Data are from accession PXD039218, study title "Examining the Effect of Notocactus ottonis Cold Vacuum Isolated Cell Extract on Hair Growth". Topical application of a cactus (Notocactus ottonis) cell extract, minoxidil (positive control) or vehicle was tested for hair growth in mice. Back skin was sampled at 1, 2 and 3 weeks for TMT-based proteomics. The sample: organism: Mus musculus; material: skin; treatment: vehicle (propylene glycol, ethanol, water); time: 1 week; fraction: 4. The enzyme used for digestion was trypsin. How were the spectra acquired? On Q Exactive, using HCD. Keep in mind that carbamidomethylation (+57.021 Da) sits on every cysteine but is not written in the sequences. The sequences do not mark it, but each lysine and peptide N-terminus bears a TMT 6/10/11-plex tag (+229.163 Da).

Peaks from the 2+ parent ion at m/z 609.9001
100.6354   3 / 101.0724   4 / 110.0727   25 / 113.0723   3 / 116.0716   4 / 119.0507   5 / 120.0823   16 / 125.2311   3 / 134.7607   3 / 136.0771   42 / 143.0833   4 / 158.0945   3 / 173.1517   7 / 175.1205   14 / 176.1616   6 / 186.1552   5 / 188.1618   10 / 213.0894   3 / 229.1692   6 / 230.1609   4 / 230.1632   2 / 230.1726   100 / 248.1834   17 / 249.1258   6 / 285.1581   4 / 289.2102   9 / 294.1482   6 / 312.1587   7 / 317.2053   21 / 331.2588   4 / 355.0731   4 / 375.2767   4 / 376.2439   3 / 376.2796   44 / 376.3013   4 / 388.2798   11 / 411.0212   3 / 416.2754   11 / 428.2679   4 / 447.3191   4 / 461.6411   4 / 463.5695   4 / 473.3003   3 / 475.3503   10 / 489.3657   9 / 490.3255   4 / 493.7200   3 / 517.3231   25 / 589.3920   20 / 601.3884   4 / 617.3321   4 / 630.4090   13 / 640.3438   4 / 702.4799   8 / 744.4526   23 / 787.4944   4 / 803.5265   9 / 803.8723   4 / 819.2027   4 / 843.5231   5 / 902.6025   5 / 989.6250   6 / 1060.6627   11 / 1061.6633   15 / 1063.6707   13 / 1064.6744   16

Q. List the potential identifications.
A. SVTINVK [99%]

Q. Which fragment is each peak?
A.
* 230.1726 = intact tag
* 289.2102 = a1
* 317.2053 = b1
* 376.2796 = y1
* 388.2798 = a2
* 416.2754 = b2
* 475.3503 = y2
* 517.3231 = b3
* 589.3920 = y3
* 601.3884 = parent-NH3^2
* 630.4090 = b4
* 702.4799 = y4
* 744.4526 = b5
* 803.5265 = y5
* 843.5231 = b6
* 902.6025 = y6

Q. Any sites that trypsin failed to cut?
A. No missed cleavages.